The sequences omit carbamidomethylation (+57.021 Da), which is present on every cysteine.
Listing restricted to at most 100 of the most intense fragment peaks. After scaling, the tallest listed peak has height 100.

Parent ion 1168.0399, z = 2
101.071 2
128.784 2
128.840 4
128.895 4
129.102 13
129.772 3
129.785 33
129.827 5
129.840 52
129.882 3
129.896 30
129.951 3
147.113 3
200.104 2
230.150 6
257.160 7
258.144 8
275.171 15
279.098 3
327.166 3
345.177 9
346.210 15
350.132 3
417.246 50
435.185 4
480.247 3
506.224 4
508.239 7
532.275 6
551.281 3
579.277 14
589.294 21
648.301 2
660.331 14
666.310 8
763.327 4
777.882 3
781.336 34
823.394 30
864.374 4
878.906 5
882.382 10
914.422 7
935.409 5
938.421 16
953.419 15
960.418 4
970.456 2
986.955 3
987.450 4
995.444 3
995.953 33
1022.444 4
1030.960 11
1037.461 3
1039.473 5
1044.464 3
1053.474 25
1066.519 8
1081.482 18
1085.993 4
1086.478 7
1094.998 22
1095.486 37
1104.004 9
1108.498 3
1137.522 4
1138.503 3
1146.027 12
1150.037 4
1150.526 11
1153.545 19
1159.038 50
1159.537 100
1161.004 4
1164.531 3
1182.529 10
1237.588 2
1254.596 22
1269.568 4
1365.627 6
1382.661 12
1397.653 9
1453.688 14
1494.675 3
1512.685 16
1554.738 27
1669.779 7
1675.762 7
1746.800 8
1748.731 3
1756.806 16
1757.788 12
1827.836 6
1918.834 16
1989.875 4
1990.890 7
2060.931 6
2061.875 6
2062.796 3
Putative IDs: {"TKDYASDTAQTSKDYAGDAAQK": "99%"}
Modified residues: none
Chemical formula: C97H151N27O40
Monoisotopic mass: 2334.0612 Da
Mass error: +1.7 ppm
Intensity explained: 76%
Measured neutral mass: 2334.065 Da
Order taken from the database: T1-K2
Peak assignments: 101.071 imm Q | 129.102 y_1-H2O | 147.113 y_1 | 200.104 internal AQ | 230.150 b_2 | 257.160 y_2-H2O | 258.144 y_2-NH3 | 275.171 y_2 | 279.098 internal DY | 327.166 b_3-H2O | 345.177 b_3 | 346.210 y_3 | 350.132 internal DYA | 417.246 y_4 | 480.247 a_4 | 508.239 b_4 | 532.275 y_5 | 551.281 a_5 | 579.277 b_5 | 589.294 y_6 | 648.301 b_6-H2O | 660.331 y_7 | 666.310 b_6 | 763.327 b_7-H2O | 777.882 y_15 2+ | 781.336 b_7 | 823.394 y_8 | 864.374 b_8-H2O | 878.906 y_17 2+ | 882.382 b_8 | 914.422 y_18 2+ | 935.409 b_9-H2O | 938.421 y_9 | 953.419 b_9 | 986.955 y_19-H2O 2+ | 987.450 y_19-NH3 2+ | 995.444 b_19 2+ | 995.953 y_19 2+ | 1022.444 b_20-NH3 2+ | 1030.960 b_20 2+ | 1044.464 y_20-H2O 2+ | 1053.474 y_20 2+ | 1066.519 y_10 | 1081.482 b_10 | 1085.993 b_21-H2O 2+ | 1086.478 b_21-NH3 2+ | 1094.998 b_21 2+ | 1108.498 y_21-H2O 2+ | 1153.545 y_11 | 1159.038 p-H2O 2+ | 1159.537 p-NH3 2+ | 1164.531 b_11-H2O | 1182.529 b_11 | 1254.596 y_12 | 1269.568 b_12 | 1365.627 y_13-NH3 | 1382.661 y_13 | 1397.653 b_13 | 1453.688 y_14 | 1494.675 b_14-H2O | 1512.685 b_14 | 1554.738 y_15 | 1669.779 y_16 | 1675.762 b_15 | 1746.800 b_16 | 1756.806 y_17 | 1827.836 y_18 | 1918.834 b_18 | 1989.875 b_19 | 1990.890 y_19 | 2060.931 b_20

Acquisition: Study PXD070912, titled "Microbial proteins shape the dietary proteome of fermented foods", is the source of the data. Recorded for this sample: material: tempeh; extract: SDS lysate, S-Trap tryptic peptides. Proteolysis: trypsin. Data were collected with HCD fragmentation on Orbitrap Exploris 480.